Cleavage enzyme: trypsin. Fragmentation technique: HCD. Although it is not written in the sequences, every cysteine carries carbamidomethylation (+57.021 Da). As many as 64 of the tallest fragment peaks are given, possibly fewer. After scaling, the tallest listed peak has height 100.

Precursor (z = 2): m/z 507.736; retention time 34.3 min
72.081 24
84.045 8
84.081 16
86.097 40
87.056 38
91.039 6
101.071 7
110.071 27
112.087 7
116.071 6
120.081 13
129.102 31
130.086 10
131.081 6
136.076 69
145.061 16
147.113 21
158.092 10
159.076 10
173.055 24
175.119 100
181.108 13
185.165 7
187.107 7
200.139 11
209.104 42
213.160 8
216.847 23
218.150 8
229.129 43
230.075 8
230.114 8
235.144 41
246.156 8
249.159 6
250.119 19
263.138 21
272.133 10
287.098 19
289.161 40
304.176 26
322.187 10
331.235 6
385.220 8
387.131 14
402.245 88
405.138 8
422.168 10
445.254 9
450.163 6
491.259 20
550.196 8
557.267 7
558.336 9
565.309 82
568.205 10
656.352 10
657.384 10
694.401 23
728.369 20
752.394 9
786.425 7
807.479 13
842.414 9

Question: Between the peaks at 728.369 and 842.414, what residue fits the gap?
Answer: The observed gap, 114.045, agrees with the residue mass of asparagine (N), 114.043.

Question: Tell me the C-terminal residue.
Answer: Arginine (R)

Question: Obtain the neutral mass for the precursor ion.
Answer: 1013.457 Da, i.e. (m/z − 1.00728) × 2.

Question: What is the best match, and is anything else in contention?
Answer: GDNYYLNR (prob. 99%)

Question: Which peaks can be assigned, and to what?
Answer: imm(L/I) = 86.097, imm(N) = 87.056, imm(R-NH3) = 112.087, imm(Y) = 136.076, a2 = 145.061, y1-NH3 = 158.092, b2 = 173.055, y1 = 175.119, internal DN = 230.075, y2-NH3 = 272.133, b3 = 287.098, y2 = 289.161, y3-NH3 = 385.220, y3 = 402.245, a4 = 422.168, b4 = 450.163, y4 = 565.309, y5 = 728.369, y6 = 842.414

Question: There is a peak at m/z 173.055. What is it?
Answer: Peak m/z 173.055 -> b2: the first 2 residues (GD), charge 1+.

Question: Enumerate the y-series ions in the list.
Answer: y1, y2, y3, y4, y5 and y6.

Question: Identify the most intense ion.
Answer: Peak m/z 175.119 -> y1: the last residue (R), charge 1+.

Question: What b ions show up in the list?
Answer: b2, b3 and b4.